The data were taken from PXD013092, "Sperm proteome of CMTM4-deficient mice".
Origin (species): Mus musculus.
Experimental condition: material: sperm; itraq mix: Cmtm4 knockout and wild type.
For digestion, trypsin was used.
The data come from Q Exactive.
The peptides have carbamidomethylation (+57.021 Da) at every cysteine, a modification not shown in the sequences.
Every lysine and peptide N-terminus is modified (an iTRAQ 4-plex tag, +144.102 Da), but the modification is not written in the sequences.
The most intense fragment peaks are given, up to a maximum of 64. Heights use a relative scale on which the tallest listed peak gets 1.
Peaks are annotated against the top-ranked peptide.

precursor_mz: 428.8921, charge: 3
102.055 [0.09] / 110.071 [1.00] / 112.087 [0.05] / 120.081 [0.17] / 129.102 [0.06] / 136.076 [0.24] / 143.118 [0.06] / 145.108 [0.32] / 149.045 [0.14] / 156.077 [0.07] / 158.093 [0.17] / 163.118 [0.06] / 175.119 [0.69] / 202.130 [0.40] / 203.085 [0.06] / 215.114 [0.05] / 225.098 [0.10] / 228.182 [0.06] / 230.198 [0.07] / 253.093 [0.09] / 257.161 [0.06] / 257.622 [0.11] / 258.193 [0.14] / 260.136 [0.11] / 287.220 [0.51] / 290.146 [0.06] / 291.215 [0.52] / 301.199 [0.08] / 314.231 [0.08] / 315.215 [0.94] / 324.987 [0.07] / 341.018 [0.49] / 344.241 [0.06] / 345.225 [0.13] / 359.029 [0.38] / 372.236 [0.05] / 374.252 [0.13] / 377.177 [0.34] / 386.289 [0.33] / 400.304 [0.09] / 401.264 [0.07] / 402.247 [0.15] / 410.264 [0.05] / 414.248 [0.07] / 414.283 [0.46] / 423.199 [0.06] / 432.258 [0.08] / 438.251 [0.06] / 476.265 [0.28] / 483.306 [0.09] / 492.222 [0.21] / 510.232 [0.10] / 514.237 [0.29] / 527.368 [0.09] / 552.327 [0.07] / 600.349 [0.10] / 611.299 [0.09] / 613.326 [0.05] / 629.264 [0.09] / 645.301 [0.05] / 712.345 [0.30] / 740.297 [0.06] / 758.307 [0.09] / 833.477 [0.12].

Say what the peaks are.
- y1, 175.119
- y2, 290.146
- y3, 377.177
- y4, 514.237
- y4^2, 257.622
- y5, 629.264
- y6, 758.307
- b1, 258.193
- b2, 315.215
- b3, 414.283
- b4, 527.368
- y1-NH3, 158.093
- y6-H2O, 740.297
- a1, 230.198
- a2, 287.220
- a3, 386.289
- HS internal, 225.098
- DH internal, 253.093
- Imm-E, 102.055
- Imm-H, 110.071
- Imm-R-NH3, 112.087
- tag ion, 145.108

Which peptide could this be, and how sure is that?
1. LGVIEDHSN(+0.98)R	almost certain